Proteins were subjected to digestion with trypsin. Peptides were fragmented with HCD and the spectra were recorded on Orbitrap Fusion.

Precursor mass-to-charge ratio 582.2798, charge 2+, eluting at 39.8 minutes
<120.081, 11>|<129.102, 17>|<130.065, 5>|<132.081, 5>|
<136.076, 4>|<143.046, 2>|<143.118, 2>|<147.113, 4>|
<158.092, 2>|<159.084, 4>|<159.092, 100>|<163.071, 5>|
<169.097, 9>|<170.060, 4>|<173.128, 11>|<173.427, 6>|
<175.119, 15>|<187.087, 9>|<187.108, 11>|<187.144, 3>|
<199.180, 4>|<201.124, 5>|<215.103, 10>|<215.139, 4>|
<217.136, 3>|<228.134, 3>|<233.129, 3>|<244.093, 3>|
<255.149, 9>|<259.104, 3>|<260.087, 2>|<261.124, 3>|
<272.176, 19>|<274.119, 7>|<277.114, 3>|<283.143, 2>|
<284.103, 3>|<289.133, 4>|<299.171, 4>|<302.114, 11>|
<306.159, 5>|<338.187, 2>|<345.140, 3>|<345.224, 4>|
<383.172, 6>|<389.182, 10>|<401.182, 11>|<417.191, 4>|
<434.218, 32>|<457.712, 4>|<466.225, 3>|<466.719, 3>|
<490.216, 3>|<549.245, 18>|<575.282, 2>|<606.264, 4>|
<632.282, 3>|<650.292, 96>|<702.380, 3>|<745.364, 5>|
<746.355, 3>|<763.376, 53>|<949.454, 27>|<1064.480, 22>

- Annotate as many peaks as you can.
  175.119 is y1 | 306.159 is y2 | 434.218 is y3 | 549.245 is y4 | 650.292 is y5 | 763.376 is y6 | 949.454 is y7 | 1064.480 is y8 | 215.103 is b2 | 401.182 is b3 | 158.092 is y1-NH3 | 289.133 is y2-NH3 | 417.191 is y3-NH3 | 632.282 is y5-H2O | 745.364 is y6-H2O | 746.355 is y6-NH3 | 466.225 is y7-H2O²⁺ | 466.719 is y7-NH3²⁺ | 383.172 is b3-H2O | 187.108 is a2 | 187.144 is internal-LT-CO | 215.139 is internal-LT | 244.093 is internal-DQ | 274.119 is internal-DW-CO | 302.114 is internal-DW | 345.140 is internal-TDQ | 159.092 is Imm-W

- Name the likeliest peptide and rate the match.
  1) VDWLTDQMR (0.99)